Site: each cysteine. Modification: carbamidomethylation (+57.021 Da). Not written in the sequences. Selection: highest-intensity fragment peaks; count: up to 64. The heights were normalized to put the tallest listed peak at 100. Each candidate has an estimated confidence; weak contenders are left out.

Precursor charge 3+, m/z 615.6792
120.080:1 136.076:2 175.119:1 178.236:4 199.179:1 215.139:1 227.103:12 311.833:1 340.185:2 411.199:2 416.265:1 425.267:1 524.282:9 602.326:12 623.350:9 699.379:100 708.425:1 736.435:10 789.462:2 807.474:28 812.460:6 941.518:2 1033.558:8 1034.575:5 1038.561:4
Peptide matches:
1) TTAHLVLAPELPGEQLR (almost certain, 99%)
Modifications: none; Chemical formula: C82H137N23O25; Theoretical neutral mass: 1844.0156 Da; Precursor error: +0.1 ppm; Bonds covered: 11 of 16; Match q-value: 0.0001; Protein: Valine--tRNA ligase (LOC113491923, A0A7E5V9I1); Location: 911-927; Observed mass: 1844.016 Da
Peaks accounted for: {"y6": 699.38, "b8": 807.47, "y5": 602.33, "int PE": 227.10, "b7": 736.44, "b5": 524.28, "b6": 623.35, "b10": 1033.56, "y7": 812.46, "y9": 1038.56, "b4": 411.20, "b8-H2O": 789.46, "y8": 941.52, "int PEL": 340.19, "y1": 175.12, "y3": 416.27}

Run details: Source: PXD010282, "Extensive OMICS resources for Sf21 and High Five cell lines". The study's record names Spodoptera frugiperda and Trichoplusia ni. Conditions of this sample: strain: High Five; material: cells; extract: tryptic peptides, high pH reversed-phase prefractionated; method: MaxQuant Andromeda peak list, HCD FTMS. The enzyme used for digestion was trypsin. Processing: isotope clusters collapsed and converted to charge 1; other peaks left as measured.